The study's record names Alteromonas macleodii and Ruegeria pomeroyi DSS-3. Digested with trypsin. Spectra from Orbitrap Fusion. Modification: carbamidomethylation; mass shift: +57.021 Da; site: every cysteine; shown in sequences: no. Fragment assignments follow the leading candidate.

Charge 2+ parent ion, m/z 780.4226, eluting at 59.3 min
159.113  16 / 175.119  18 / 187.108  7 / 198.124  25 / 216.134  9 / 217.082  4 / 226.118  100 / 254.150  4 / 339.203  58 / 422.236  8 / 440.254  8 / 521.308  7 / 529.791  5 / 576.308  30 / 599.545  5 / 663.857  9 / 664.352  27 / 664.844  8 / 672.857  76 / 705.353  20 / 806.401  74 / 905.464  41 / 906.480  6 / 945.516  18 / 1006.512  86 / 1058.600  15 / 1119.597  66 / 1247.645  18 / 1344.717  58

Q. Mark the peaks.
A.
- 175.119: y1
- 198.124: b2-H2O
- 216.134: b2
- 226.118: int PQ
- 339.203: int PQL
- 576.308: y6
- 663.857: y13-H2O++
- 664.352: y13-NH3++
- 672.857: y13++
- 705.353: y7
- 806.401: y8
- 905.464: y9
- 1006.512: y10
- 1119.597: y11
- 1247.645: y12
- 1344.717: y13

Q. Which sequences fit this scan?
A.
1) SKPQLTVTEGSSGLR (99%)

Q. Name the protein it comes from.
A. Lipopolysaccharide export system ATP-binding protein LptB (SPO0079, Q5LWN2, Ruegeria pomeroyi), residues 2 to 16.

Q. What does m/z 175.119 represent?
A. The peak at m/z 175.119 is assigned to y1, which represents the last residue (R), charge 1+.